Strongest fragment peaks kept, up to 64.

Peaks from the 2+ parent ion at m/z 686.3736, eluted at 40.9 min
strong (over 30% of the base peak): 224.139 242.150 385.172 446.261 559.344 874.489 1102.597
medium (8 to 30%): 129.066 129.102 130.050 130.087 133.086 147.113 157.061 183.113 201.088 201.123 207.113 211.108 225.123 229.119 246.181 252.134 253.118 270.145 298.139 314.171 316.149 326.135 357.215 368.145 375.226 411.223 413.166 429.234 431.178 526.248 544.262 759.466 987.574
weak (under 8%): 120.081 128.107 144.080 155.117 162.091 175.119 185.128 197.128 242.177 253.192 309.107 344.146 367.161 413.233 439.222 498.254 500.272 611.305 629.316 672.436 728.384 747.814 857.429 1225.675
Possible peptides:
  (ac)-NLDLDSIIAEVK (60%)
Labelled peaks: 129.066: a1; 129.102: y1-H2O; 130.087: y1-NH3; 147.113: y1; 157.061: b1; 183.113: internal SI-H2O; 185.128: internal IA; 201.088: internal AE; 201.123: internal SI; 229.119: internal LD; 242.150: a2; 246.181: y2; 252.134: b2-H2O; 253.118: b2-NH3; 270.145: b2; 298.139: internal LDS-H2O; 314.171: internal IAE; 316.149: internal LDS; 344.146: internal DLD; 357.215: y3-H2O; 367.161: b3-H2O; 368.145: b3-NH3; 375.226: y3; 385.172: b3; 429.234: y4-NH3; 431.178: internal DLDS; 446.261: y4; 498.254: b4; 559.344: y5; 672.436: y6; 759.466: y7; 874.489: y8; 987.574: y9; 1102.597: y10

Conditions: Sample origin: Plasmodium falciparum 3D7. Sample conditions: material: asexual blood-stage parasites (saponin-isolated); extract: anti-HA immunoprecipitate. Proteolysis was carried out with trypsin. Instrument and fragmentation method: Q Exactive HF, HCD.